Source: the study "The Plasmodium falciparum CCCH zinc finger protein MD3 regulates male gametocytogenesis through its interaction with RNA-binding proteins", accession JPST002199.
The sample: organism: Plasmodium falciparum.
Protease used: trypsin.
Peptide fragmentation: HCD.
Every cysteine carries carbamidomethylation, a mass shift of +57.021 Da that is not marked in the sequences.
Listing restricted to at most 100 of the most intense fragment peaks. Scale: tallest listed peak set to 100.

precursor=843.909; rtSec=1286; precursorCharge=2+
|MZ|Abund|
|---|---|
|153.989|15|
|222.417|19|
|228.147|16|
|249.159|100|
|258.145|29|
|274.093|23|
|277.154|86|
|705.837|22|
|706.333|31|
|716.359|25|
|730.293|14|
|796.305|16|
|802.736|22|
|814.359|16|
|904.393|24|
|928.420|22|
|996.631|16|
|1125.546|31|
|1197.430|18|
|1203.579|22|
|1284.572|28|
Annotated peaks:
1125.546: y9
705.837: y12^2+
277.154: b2
814.359: b7
928.420: b8
1284.572: b11
258.145: y2-17
249.159: a2
706.333: y12^2+ 13C
Top hit: YLVDADHNNELQQK
Estimated confidence: 0.90
PTMs: none; Molecular formula: C72H111N21O26; Calculated monoisotopic mass: 1685.8009 Da; Intensity explained: 61%; Bond coverage: 5 of 13; Neutral mass: 1685.803 Da; Residues whose order the peaks leave open: Y1-L2, V3-A5, D6-H7, N9-L11, Q12-K14